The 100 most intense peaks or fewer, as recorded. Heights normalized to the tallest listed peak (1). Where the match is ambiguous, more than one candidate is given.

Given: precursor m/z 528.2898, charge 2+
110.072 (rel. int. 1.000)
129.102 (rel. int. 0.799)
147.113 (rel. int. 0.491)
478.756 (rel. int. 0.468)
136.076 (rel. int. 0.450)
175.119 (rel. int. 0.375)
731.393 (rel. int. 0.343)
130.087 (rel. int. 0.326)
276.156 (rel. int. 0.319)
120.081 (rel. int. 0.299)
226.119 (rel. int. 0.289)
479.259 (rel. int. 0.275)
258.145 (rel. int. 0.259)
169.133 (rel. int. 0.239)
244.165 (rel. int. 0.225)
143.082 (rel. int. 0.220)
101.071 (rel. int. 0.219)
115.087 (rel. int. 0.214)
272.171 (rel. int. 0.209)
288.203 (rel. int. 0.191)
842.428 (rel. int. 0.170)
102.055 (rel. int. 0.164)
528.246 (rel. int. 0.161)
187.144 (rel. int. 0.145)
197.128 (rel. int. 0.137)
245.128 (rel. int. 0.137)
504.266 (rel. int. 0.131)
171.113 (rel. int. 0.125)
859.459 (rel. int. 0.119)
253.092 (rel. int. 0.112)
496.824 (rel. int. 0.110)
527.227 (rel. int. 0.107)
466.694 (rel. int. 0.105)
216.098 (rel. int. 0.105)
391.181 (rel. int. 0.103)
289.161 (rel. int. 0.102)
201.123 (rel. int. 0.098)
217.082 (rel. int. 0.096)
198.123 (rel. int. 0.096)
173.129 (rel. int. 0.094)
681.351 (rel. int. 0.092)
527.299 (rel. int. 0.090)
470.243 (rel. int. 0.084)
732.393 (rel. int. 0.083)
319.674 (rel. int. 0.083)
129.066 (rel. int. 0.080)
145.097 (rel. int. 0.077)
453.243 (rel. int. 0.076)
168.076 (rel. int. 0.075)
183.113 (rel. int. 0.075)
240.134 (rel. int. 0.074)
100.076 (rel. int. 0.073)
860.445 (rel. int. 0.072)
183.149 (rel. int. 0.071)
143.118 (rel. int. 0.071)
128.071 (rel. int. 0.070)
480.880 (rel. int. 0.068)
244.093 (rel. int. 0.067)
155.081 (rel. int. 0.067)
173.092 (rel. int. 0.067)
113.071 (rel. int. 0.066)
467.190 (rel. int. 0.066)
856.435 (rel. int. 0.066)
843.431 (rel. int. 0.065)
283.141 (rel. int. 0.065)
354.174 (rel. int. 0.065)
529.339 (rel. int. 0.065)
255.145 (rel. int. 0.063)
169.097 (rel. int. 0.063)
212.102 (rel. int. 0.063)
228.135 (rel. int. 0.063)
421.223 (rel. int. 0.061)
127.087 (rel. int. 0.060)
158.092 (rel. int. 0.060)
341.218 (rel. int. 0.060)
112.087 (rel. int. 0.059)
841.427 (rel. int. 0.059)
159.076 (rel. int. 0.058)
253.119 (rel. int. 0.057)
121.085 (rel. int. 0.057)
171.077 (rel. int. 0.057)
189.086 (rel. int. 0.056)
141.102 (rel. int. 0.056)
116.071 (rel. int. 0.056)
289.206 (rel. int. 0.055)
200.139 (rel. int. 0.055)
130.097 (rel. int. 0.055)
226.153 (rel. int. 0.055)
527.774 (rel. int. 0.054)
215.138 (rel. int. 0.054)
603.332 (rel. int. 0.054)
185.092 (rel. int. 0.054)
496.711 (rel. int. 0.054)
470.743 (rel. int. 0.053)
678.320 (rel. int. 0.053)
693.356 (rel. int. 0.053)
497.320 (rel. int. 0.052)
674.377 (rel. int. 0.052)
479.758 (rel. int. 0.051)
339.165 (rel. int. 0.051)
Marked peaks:
147.11,y1 +K
276.16,y2 +E
391.18,y3 +D
504.27,y4 +L
603.33,y5 +V
674.38,y6 +A
731.39,y7 +G
859.46,y8 +Q
478.76,y9^2+ +P
197.13,b2 +VP
453.24,b5 +QGA
129.10,y1-18
130.09,y1-17
258.15,y2-18
842.43,y8-17
421.22,y8-18^2+
470.24,y9-17^2+
169.13,a2
228.14,internal GAV
283.14,internal PQG
341.22,internal GAVL
354.17,internal PQGA
101.07,imm. Q
102.06,imm. E
470.74,y9-17^2+ iso1
479.26,y9^2+ iso1
479.76,y9^2+ iso2
732.39,y7 iso1
843.43,y8-17 iso1
Best hit: VPQGAVLDEK
Estimated confidence: 99%
Mods: none
Chemical formula: C46H78N12O16
Calculated monoisotopic mass: 1054.5659 Da
Matched intensity: 40%
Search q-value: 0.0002
Source protein: DDRGK domain-containing protein 1 (Ddrgk1, Q9VDD1)
Residues: 101-110
Organism: Drosophila melanogaster
Stretches of unproven order: none

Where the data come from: Material from Drosophila melanogaster was analysed. Protease for the digest: trypsin. MS instrument: Q Exactive | fragmentation: HCD.